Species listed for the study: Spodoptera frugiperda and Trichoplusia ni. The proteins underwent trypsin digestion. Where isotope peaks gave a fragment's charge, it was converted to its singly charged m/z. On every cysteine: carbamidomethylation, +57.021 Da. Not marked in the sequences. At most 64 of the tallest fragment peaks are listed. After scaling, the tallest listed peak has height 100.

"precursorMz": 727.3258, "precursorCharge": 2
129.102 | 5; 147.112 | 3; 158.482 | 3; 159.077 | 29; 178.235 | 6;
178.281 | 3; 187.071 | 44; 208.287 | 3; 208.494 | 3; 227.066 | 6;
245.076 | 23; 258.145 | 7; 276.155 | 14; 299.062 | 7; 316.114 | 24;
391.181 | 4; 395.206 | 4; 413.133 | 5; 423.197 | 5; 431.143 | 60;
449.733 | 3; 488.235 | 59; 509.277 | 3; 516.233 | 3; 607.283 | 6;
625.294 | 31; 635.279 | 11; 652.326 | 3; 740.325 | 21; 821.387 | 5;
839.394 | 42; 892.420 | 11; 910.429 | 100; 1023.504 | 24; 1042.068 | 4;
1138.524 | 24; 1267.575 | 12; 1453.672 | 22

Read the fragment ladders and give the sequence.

The neutral mass is 1452.637 Da for the 2+ precursor at m/z 727.3258.

y ions: C-terminus first, starting mass water plus a proton (19.018):
y1 147.112: +128.094 = K
y2 276.155: +129.043 = E
y3 391.181: +115.026 = D
y4 488.235: +97.054 = P
y5 625.294: +137.059 = H
y6 740.325: +115.031 = D
y7 839.394: +99.069 = V
y8 910.429: +71.035 = A
y9 1023.504: +113.075 = L/I
y10 1138.524: +115.020 = D
y11 1267.575: +129.051 = E
Spacing between the final y ion and MH+: 186.07 = possibly W, or A + D, or E + G (order not shown)

We read the b series from the N-terminus, starting from a proton (1.007):
b ion 187.071: +186.064 = possibly W, or A + D, or E + G (order not shown)
b ion 316.114: +129.043 = E
b ion 431.143: +115.029 = D

Result: [186.064]EDLAVDHPDEK, incomplete where a mass is shown. Each L may be isoleucine.

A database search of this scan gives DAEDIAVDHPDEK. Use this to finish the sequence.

Gap 186.064 -> DA (186.064)
Total: 1452.637 Da calculated, 1452.637 Da from the precursor.

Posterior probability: 99%
Annotated peaks: 129.102 is y_1-H2O, 147.112 is y_1, 159.077 is a_2, 187.071 is b_2, 227.066 is int(ED-H2O), 245.076 is int(ED), 258.145 is y_2-H2O, 276.155 is y_2, 316.114 is b_3, 391.181 is y_3, 413.133 is b_4-H2O, 423.197 is int(AVDH), 431.143 is b_4, 488.235 is y_4, 607.283 is y_5-H2O, 625.294 is y_5, 740.325 is y_6, 821.387 is y_7-H2O, 839.394 is y_7, 892.420 is y_8-H2O, 910.429 is y_8, 1023.504 is y_9, 1138.524 is y_10, 1267.575 is y_11